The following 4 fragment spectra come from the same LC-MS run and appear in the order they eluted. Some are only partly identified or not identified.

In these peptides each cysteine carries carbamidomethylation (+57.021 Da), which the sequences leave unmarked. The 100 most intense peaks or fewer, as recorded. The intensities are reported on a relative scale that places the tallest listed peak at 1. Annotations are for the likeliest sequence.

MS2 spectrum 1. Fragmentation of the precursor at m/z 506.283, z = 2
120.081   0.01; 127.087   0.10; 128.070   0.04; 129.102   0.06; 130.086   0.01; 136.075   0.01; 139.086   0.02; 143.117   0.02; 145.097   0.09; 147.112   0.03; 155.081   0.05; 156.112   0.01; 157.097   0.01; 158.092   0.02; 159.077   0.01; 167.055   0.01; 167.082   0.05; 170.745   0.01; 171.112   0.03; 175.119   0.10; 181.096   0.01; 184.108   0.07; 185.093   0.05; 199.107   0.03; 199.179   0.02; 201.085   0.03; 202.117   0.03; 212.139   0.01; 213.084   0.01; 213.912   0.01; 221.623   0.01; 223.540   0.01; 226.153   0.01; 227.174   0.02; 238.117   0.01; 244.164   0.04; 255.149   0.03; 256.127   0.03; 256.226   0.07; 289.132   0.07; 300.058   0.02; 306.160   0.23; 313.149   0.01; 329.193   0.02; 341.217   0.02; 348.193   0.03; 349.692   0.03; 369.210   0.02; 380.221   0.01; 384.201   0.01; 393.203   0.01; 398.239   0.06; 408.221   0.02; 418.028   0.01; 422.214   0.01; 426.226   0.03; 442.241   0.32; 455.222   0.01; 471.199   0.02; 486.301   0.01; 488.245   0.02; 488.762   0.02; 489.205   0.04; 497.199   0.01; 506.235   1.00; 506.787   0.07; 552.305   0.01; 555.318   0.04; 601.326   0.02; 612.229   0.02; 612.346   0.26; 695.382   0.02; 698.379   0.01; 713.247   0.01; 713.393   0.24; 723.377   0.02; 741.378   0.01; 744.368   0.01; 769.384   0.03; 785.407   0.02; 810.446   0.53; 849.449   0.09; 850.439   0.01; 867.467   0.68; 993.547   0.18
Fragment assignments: none made
Peptide candidates: not identified
Observed mass: 1010.551 Da

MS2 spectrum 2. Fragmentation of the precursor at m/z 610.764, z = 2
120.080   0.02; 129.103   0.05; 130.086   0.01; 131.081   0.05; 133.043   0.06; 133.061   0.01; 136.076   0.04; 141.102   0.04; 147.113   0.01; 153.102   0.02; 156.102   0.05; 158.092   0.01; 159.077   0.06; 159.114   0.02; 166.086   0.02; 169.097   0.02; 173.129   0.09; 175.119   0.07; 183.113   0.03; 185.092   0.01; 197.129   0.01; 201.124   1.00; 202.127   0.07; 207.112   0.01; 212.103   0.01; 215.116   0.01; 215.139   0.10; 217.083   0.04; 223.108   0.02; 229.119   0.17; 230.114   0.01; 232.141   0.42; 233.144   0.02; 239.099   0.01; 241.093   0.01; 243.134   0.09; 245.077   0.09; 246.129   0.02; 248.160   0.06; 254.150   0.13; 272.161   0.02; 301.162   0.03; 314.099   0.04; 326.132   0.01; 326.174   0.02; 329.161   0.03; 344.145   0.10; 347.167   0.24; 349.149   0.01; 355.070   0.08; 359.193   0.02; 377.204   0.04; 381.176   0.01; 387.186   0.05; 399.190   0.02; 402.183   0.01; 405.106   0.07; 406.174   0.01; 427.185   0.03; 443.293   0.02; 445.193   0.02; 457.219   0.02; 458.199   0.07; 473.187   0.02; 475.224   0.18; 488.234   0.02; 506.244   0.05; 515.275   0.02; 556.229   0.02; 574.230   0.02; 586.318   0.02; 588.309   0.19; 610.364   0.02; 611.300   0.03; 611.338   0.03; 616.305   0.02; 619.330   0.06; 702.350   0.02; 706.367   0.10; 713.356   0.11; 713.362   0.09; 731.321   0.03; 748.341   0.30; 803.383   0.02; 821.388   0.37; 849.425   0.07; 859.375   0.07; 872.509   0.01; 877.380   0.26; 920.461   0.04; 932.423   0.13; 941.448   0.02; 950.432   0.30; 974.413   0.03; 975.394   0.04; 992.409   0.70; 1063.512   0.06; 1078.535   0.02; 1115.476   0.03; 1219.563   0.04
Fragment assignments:
175.119  y1+
232.141  y2+
347.167  y3+
475.224  y4+
588.309  y5+
748.341  y6+
877.380  y7+
992.409  y8+
229.119  b2+
344.145  b3+
473.187  b4+
158.092  y1-NH3+
215.116  y2-NH3+
458.199  y4-NH3+
731.321  y6-NH3+
859.375  y7-H2O+
326.132  b3-H2O+
201.124  a2+
445.193  a4+
217.083  int DE-CO
245.077  int DE
402.183  int CLQ
405.106  int DEC
133.043  imm(C(cam))
202.127  a2+ iso1
233.144  y2+ iso1
Peptide candidates: {"DIDECLQN(deam)GR": 0.99}
Bonds covered: 8 of 9
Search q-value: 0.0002
Protein: Fibrillin-1 (FBN1, P35555)
Observed mass: 1219.513 Da
Residues the ladder does not order: D1-I2

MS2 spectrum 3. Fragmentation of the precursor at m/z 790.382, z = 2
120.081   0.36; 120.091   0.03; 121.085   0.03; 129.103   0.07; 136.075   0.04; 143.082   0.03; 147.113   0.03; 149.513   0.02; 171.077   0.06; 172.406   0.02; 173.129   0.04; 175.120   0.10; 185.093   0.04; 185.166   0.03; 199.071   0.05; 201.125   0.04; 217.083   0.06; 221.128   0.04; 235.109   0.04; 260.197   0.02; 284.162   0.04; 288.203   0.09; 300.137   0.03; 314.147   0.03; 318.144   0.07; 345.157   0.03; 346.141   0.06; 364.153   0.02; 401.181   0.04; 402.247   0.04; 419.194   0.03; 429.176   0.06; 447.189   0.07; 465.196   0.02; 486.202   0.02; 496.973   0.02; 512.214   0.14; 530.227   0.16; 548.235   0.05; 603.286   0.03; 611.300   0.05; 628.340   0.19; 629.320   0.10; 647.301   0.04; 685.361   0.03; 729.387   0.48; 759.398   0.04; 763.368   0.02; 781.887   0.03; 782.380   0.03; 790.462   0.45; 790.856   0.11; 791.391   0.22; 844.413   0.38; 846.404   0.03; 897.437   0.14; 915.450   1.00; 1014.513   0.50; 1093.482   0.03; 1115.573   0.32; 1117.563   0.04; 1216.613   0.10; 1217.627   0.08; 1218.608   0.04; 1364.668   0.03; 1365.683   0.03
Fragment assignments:
175.120  y1+
288.203  y2+
402.247  y3+
628.340  y5+
729.387  y6+
844.413  y7+
915.450  y8+
1014.513  y9+
1115.573  y10+
1216.613  y11+
217.083  b2+
364.153  b3+
465.196  b4+
897.437  y8-H2O+
199.071  b2-H2O+
346.141  b3-H2O+
447.189  b4-H2O+
548.235  b5-H2O+
647.301  b6-H2O+
173.129  int TV-CO
201.125  int TV
235.109  int SF
120.081  imm(F)
121.085  imm(F) iso1
1217.627  y11+ iso1
Peptide candidates: {"Q(deam)SFTTVADTPENLR": 0.99}
Bonds covered: 11 of 13
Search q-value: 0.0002
Protein: Isoform 2 of Nebulette (NEBL, O76041-2)
Observed mass: 1578.749 Da
Residues the ladder does not order: Q1-S2, P10-E11

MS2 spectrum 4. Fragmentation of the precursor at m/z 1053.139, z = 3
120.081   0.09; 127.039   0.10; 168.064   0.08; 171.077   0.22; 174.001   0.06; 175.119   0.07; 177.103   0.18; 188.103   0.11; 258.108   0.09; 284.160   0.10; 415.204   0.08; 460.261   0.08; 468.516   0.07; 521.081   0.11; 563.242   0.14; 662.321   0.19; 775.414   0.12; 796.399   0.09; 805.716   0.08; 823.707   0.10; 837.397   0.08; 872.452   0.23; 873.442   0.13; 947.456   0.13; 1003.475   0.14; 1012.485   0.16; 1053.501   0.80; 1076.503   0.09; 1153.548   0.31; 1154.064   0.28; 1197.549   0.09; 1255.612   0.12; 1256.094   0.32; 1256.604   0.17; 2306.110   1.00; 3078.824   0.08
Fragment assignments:
175.119  y1+
563.242  y5+
662.321  y6+
872.452  y8+
1076.503  y10+
188.103  a2+
Peptide candidates: {"SQHVNGGVMN(deam)GLEQSEEVGQGM(ox)PLVSEGDR": 0.25, "SQHVN(deam)GGVMNGLEQSEEVGQGM(ox)PLVSEGDR": 0.25, "none of these": 0.50}
Observed mass: 3156.395 Da

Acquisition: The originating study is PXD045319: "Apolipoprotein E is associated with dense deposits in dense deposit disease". The sample is from Homo sapiens. Experimental condition: material: laser-microdissected glomeruli (FFPE kidney biopsy). Protease for the digest: trypsin.